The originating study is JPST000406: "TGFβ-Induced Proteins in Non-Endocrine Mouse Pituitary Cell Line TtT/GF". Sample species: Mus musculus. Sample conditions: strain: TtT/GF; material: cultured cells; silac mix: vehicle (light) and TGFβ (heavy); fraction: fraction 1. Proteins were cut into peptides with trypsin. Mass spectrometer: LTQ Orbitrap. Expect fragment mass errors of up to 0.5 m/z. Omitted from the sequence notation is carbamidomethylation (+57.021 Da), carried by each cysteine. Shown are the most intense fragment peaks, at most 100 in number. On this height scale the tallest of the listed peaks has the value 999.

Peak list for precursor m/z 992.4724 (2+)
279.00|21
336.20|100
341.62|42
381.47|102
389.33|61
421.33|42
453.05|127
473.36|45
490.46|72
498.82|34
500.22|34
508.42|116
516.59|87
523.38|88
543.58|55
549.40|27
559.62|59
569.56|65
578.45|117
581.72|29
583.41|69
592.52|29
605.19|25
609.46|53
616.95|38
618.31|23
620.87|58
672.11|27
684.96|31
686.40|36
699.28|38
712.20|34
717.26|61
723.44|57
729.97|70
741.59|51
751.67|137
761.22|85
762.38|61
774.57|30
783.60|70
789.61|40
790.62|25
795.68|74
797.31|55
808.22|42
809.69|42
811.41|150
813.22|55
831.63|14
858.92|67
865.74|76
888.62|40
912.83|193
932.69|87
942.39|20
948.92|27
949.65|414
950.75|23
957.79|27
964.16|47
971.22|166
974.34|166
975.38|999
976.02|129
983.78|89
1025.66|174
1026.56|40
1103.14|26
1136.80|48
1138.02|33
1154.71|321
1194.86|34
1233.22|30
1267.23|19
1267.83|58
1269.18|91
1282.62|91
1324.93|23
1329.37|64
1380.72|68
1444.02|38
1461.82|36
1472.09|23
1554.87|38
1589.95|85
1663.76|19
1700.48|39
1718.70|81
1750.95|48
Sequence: SWDTNLIECNLDQELK[Label:13C(6)]
Confidence: very high
Modified residues: a heavy SILAC label on K16
Formula: C78[13C]6H132N22O31S
Share of listed intensity explained: 20%
Bond coverage: 11 of 15
Precursor neutral mass: 1982.930 Da
Interpreted peaks: y4 = 523.38, y6 = 751.67, y7 = 865.74, y8 = 1025.66, y9 = 1154.71, y10 = 1267.83, y11 = 1380.72, b3 = 389.33, b4 = 490.46, b12 = 1461.82, b13 = 1589.95, b14 = 1718.70, y9-H2O = 1136.80, precursor-H2O^2 = 983.78, y8 M+1 = 1026.56